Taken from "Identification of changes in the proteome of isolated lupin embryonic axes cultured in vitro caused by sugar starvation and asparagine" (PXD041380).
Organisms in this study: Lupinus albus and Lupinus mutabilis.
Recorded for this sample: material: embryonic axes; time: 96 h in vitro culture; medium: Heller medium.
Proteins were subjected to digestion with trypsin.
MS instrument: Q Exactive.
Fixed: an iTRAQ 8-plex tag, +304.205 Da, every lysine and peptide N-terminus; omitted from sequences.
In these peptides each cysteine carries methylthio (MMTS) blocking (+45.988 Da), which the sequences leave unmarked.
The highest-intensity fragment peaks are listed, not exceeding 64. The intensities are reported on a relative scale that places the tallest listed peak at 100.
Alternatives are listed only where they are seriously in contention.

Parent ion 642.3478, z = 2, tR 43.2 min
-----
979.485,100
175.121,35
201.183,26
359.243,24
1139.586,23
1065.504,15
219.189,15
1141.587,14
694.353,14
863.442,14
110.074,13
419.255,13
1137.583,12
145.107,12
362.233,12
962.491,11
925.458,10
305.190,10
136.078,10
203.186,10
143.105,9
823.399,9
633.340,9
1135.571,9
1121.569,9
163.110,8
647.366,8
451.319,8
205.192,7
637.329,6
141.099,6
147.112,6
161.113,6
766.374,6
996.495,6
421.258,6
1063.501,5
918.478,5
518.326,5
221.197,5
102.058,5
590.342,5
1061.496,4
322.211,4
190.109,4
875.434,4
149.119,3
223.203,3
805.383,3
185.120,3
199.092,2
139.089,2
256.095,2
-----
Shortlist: {"NVEYDALR": "99%"}
Molecular formula: C49[13C]7H90N15[15N]O18; Explained intensity: 23%; Cleavages seen: 6 of 7; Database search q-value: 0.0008; Residues the ladder does not order: Y4-D5
Fragment annotation: 175.121 is y1, 359.243 is y3, 637.329 is y5, 766.374 is y6, 419.255 is b1, 518.326 is b2, 647.366 is b3, 925.458 is b5, 996.495 is b6, 633.340 is precursor-H2O++, 136.078 is Imm-Y